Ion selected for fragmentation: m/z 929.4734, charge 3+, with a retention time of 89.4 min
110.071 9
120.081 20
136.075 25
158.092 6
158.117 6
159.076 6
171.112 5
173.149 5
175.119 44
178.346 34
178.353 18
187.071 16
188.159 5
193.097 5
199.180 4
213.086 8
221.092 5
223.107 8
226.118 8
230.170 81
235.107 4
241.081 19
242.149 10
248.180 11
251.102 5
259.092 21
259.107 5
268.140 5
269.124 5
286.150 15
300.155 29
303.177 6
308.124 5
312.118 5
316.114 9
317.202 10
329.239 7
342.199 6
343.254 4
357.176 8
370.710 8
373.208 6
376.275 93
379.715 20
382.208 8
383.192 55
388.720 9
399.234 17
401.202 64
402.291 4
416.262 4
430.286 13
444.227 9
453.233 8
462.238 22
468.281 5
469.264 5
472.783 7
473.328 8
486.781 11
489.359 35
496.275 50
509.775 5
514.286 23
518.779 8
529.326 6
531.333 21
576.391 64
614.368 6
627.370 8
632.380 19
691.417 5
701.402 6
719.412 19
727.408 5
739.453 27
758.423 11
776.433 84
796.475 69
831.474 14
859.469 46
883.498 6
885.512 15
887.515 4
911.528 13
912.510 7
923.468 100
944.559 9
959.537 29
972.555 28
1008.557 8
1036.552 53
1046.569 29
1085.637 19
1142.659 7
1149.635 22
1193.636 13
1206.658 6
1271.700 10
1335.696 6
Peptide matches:
  [TMT6plex]-SLTTSGM[Oxidation]LLGEEEFSYGYSLK[TMT6plex]: 99%
Mods: a TMT 6/10/11-plex tag on the N-terminus, oxidation on M7 and a TMT 6/10/11-plex tag on K21; Formula: C119[13C]8H198N24[15N]2O41S; Share of listed intensity explained: 63%; Cleavages seen: 19 of 20; Measured neutral mass: 2785.398 Da
What each peak is: 120.081 is Imm-F, 136.075 is Imm-Y, 159.076 is internal-GE-CO, 171.112 is internal-LG, 187.071 is internal-GE, 193.097 is internal-YG-CO, 221.092 is internal-YG, 223.107 is internal-SY-CO, 230.170 is whole tag, 235.107 is internal-FS, 241.081 is internal-EE-H2O, 251.102 is internal-SY, 259.092 is internal-EE, 300.155 is internal-LGE, 308.124 is internal-SYG, 316.114 is internal-GEE, 317.202 is b1+, 376.275 is y1+, 402.291 is a2+, 430.286 is b2+, 489.359 is y2+, 531.333 is b3+, 576.391 is y3+, 614.368 is b4-H2O+, 632.380 is b4+, 691.417 is a5+, 701.402 is b5-H2O+, 719.412 is b5+, 739.453 is y4+, 758.423 is b6-H2O+, 776.433 is b6+, 796.475 is y5+, 859.469 is b7-CH4SO+, 923.468 is b7+, 959.537 is y6+, 972.555 is b8-CH4SO+, 1008.557 is a8+, 1036.552 is b8+, 1046.569 is y7+, 1085.637 is b9-CH4SO+, 1142.659 is b10-CH4SO+, 1149.635 is b9+, 1193.636 is y8+, 1206.658 is b10+, 1271.700 is b11-CH4SO+, 1335.696 is b11+

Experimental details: Species listed for the study: Homo sapiens and Mus musculus. Sample details: material: patient-derived xenograft tumor; clinical group: ER-positive breast cancer; fraction: 05. For digestion, trypsin was used. The instrument in this experiment was LTQ Orbitrap; ions were fragmented by HCD.